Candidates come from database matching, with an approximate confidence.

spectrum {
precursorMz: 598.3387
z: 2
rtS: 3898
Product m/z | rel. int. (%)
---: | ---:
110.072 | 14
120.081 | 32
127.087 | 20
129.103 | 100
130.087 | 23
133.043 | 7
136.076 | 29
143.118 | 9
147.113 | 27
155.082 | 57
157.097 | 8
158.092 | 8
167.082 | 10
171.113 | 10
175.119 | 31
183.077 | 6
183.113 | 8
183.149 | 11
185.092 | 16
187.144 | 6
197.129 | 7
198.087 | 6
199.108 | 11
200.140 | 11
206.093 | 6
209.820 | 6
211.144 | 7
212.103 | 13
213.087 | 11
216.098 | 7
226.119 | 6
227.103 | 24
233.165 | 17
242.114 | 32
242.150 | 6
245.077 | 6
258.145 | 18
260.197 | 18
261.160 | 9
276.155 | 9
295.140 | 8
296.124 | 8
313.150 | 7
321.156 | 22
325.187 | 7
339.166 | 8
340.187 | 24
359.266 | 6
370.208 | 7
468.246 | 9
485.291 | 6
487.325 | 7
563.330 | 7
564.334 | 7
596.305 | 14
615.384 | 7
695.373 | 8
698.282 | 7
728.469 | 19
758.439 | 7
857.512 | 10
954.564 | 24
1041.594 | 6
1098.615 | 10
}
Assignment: PGSPELQQVLK
Confidence: confident, 99%
Chemical formula: C53H90N14O17
Matched intensity: 50%
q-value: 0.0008
Protein match: Fatty acid synthase (Fasn, P19096)
Residues: 1481-1491
Order not shown by the fragments: none
Fragment assignments: a2 at 127.087, y1-H2O at 129.103, y1-NH3 at 130.087, y1 at 147.113, b2 at 155.082, b3 at 242.114, y2 at 260.197, b4-H2O at 321.156, b4 at 339.166, int PEL at 340.187, y3 at 359.266, int LQQ at 370.208, int PELQ at 468.246, y4 at 487.325, int PELQQ at 596.305, y5 at 615.384, int PELQQV at 695.373, y6 at 728.469, y7 at 857.512, y8 at 954.564, y9 at 1041.594, y10 at 1098.615

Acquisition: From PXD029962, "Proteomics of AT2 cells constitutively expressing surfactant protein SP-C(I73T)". Taxon: Mus musculus. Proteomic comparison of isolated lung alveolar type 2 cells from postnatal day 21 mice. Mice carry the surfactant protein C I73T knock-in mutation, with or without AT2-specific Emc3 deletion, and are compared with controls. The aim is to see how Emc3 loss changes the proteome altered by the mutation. Experimental condition: strain: C57BL/6J; material: isolated lung alveolar type 2 cells; genotype: Sftpc I73T knock-in with Emc3 deletion in AT2 cells (I73T/CreERT;Emc3 flox/flox). Protein cleavage by trypsin. The measurements used Q Exactive HF as the mass spectrometer and HCD for fragmentation.